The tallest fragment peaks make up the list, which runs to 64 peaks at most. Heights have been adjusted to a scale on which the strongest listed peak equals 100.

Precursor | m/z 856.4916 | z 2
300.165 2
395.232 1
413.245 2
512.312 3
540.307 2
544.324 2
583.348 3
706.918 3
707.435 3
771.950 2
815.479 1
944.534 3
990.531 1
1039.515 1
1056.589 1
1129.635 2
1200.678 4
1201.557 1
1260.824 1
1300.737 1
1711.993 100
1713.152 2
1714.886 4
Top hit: AVELVAGKESAIAQVAR
Confidence: highly likely
Mods: none
Chemical formula: C74H130N22O24
Theoretical neutral mass: 1710.9628 Da
Precursor mass error: +3.4 ppm
Bond coverage: 7 of 16
Observed mass: 1710.969 Da
Stretches of unproven order: A1-E3, G7-K8, S10-I12, A13-R17
Fragment ions: 544.324 -> y5; 815.479 -> y8 +SAI; 944.534 -> y9 +E; 1129.635 -> y11 +GK; 1200.678 -> y12 +A; 706.918 -> y14 2+ +LV; 413.245 -> b4; 512.312 -> b5 +V; 583.348 -> b6 +A; 395.232 -> b4-H2O; 1711.993 -> parent

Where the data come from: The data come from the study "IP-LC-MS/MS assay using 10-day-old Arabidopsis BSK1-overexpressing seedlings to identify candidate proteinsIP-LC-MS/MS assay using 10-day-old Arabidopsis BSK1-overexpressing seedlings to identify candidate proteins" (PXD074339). The material is from Arabidopsis thaliana. Sample conditions: material: seedlings; time: 10 days; extract: anti-GFP immunoprecipitation. Cleavage enzyme: trypsin. The mass spectrometer used was timsTOF Pro, with CID as the fragmentation method.